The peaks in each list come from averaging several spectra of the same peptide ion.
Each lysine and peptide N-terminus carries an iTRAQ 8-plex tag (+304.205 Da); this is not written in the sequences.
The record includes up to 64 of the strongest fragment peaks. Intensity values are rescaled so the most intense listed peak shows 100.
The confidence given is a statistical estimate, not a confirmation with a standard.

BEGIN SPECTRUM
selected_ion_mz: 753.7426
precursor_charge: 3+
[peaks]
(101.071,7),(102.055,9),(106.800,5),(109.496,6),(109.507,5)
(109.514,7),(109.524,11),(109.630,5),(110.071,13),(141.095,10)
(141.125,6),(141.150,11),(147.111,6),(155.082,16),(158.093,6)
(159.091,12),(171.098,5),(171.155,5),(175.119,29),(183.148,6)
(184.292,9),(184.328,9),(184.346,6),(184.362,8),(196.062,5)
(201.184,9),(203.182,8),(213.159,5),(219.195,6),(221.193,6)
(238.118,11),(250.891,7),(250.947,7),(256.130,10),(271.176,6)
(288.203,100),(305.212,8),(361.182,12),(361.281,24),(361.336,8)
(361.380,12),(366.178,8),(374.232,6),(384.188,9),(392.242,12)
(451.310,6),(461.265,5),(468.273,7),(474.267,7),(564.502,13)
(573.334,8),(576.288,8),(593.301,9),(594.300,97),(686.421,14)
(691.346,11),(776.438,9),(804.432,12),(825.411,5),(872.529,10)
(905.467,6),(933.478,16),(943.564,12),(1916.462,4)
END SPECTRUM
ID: SSDPLEPGTQASVLVADIR
Confidence: 0.99
Formula: C90[13C]7H163N26[15N]O34
Explained intensity: 59%
Backbone bonds with an ion: 12 of 18
Source protein: Elongation factor 2 (LOS1, Q9ASR1)
Order not fixed by the main ion series: S2-D3, P7-Q10, S12-V13, A16-D17
Labelled peaks: 288.203 y2; 594.300 b3; 175.119 y1; 155.082 internal PG; 933.478 b6; 686.421 y6; 943.564 y9; 392.242 b1; 804.432 b5; 238.118 internal PGT-H2O; 691.346 b4; 872.529 y8; 256.130 internal PGT; 776.438 a5; 384.188 internal PGTQ; 102.055 Imm-E; 573.334 y5; 576.288 b3-H2O; 305.212 tag ion; 101.071 Imm-Q; 474.267 y4; 271.176 y2-NH3; 158.093 y1-NH3; 213.159 internal VL; 461.265 b2-H2O

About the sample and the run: organism=Arabidopsis thaliana. Spectra were acquired by HCD fragmentation.